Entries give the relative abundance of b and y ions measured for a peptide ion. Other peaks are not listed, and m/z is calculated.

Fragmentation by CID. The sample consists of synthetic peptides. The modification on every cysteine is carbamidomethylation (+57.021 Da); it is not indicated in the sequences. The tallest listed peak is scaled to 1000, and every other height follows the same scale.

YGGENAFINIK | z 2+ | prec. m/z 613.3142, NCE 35
(221.09,119) = b2
(260.20,95) = y2
(278.11,92) = b3
(353.22,2) = y6^2
(374.24,501) = y3
(407.16,197) = b4
(410.24,12) = y7^2
(487.32,538) = y4
(503.27,51) = y9^2
(521.20,123) = b5
(531.78,53) = y10^2
(592.24,164) = b6
(634.39,1000) = y5
(705.43,487) = y6
(739.30,121) = b7
(819.47,769) = y7
(852.39,171) = b8
(948.51,112) = y8
(966.43,73) = b9
(1005.54,325) = y9
(1062.56,300) = y10
(1079.52,142) = b10

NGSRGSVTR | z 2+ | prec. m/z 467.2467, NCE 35
(172.07,92) = b2
(175.12,690) = y1
(208.11,15) = b4^2
(236.62,9) = b5^2
(259.10,245) = b3
(260.15,70) = y5^2
(276.17,203) = y2
(280.13,7) = b6^2
(329.67,109) = b7^2
(338.20,91) = y6^2
(375.24,172) = y3
(380.19,102) = b8^2
(381.71,197) = y7^2
(410.23,200) = y8^2
(415.20,272) = b4
(462.27,160) = y4
(472.23,13) = b5
(519.29,1000) = y5
(559.26,112) = b6
(658.33,749) = b7
(675.39,48) = y6
(759.37,742) = b8
(762.42,16) = y7
(819.44,10) = y8

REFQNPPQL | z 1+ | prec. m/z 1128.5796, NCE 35
(357.21,37) = y3
(433.22,42) = b3
(454.27,401) = y4
(561.28,191) = b4
(568.31,39) = y5
(675.32,1000) = b5
(696.37,4) = y6
(772.37,45) = b6
(843.44,26) = y7
(869.43,43) = b7
(972.48,8) = y8
(997.48,277) = b8